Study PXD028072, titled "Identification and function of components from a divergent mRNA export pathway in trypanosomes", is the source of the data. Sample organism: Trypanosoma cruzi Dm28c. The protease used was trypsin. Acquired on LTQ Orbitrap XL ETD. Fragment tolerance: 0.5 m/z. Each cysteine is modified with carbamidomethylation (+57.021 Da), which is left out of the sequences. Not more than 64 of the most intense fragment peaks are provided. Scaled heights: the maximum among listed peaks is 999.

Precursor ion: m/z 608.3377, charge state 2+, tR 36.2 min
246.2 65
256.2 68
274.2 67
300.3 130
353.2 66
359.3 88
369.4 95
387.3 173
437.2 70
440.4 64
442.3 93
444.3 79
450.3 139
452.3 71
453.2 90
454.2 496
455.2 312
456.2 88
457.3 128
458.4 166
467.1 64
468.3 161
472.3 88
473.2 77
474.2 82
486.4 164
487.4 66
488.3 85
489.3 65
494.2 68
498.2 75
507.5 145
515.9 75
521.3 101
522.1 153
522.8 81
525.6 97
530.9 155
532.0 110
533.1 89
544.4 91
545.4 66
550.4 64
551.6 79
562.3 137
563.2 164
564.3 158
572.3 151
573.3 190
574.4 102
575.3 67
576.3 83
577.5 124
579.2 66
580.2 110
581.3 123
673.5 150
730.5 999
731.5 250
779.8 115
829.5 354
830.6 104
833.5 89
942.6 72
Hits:
  TTALVGENAIAR - 50%
  TTALVGENALAR - 50%
Neutral mass: 1214.661 Da
Identified fragments for the leading candidate: y3 (359.3); y5 (544.4); y6 (673.5); y7 (730.5); y8 (829.5); y10++ (507.5); b3 (274.2); b4 (387.3); b5 (486.4); b3-H2O (256.2); b4-H2O (369.4); b5-H2O (468.3); a5 (458.4); b5 isotope (487.4); y7 isotope (731.5); y8 isotope (830.6)